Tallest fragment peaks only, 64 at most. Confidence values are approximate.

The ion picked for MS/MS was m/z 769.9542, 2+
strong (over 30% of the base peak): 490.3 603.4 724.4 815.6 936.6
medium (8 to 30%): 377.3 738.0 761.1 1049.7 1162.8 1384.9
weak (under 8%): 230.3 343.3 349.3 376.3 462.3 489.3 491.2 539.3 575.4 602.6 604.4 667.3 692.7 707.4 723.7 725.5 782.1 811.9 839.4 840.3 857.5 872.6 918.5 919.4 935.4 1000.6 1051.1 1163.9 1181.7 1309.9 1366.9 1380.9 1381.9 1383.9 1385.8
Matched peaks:
376.3  y1
539.3  y2
667.3  y3
724.4  y4
839.4  y5
936.6  y6
1049.7  y7
1162.8  y8
377.3  b1
490.3  b2
603.4  b3
815.6  b5
1000.6  b7
349.3  a1
462.3  a2
575.4  a3
761.1  p-H2O++
491.2  b2 isotope
604.4  b3 isotope
725.5  y4 isotope
840.3  y5 isotope
1163.9  y8 isotope
Proposed peptide: (tmt)-FLLPN(deam)GQYK(tmt) [0.99]
Theoretical neutral mass: 1537.8910 Da | Precursor error: +1.8 ppm | Share of listed intensity explained: 83% | Bond coverage: 8 of 8 | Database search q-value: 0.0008 | From protein: Ribosomal protein L32 (PAPYR_203, A0ABQ8UV44) | Position in protein: 60-68 | Taxon: Paratrimastix pyriformis | Neutral mass: 1537.894 Da

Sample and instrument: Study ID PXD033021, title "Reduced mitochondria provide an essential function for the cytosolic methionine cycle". Taxonomy: Paratrimastix pyriformis. Sample conditions: material: cells; tmt channels: differential centrifugation subcellular fractions (LOPIT). Cleavage enzyme: trypsin. Run on Orbitrap Fusion, fragmented with CID. Fragments were measured at unit resolution, so match them within 0.5 m/z.